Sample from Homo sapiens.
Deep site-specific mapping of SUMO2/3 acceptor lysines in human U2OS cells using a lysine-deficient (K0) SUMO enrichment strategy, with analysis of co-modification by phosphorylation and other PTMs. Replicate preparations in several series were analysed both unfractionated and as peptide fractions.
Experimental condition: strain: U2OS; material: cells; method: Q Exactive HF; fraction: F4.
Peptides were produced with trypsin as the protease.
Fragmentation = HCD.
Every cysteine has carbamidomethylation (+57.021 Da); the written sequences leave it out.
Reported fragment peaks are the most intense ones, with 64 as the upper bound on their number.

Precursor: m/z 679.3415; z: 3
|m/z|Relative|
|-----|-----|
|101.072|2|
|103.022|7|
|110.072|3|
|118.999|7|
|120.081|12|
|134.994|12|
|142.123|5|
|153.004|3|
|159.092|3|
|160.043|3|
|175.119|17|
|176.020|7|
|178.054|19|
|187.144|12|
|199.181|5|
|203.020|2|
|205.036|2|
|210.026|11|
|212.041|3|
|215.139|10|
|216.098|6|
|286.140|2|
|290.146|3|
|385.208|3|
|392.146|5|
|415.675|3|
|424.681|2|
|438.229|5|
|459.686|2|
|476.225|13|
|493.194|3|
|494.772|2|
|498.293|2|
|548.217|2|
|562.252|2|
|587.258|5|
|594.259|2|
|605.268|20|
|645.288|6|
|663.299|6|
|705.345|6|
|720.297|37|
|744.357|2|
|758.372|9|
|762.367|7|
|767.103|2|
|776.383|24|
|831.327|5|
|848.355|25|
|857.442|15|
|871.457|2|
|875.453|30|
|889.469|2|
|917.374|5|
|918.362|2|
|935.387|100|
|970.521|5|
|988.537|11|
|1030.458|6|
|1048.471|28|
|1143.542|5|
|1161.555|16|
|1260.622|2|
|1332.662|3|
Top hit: LTFEDVAVLLSQDEWDR
Certainty: firm
Other contenders: n/a
PTMs: none; Calculated mass: 2034.9898 Da; Precursor error: +6.3 ppm; Protein match: Zinc finger protein 250 (ZNF250, P15622); Location: 22-38; Protein's organism: Homo sapiens; Order not shown by the fragments: L1-T2, F3-V6
Peak identities:
935.39 y7
720.30 y5
875.45 b8
1048.47 y8
848.36 y6
776.38 b7
605.27 y4
175.12 y1
1161.56 y9
857.44 b8-H2O
476.23 y3
187.14 a2
120.08 F immonium
988.54 b9
215.14 b2
758.37 b7-H2O
1030.46 y8-H2O
216.10 internal SQ
705.35 b6
831.33 y6-NH3
970.52 b9-H2O
1143.54 y9-H2O
587.26 y4-H2O
917.37 y7-H2O
392.15 internal FED
159.09 W immonium
493.19 internal TFED
290.15 y2
385.21 internal DVAV
415.68 y6-H2O(2+)
918.36 y7-NH3
1260.62 y10
424.68 y6(2+)
101.07 Q immonium
459.69 y7-NH3(2+)
286.14 internal DVA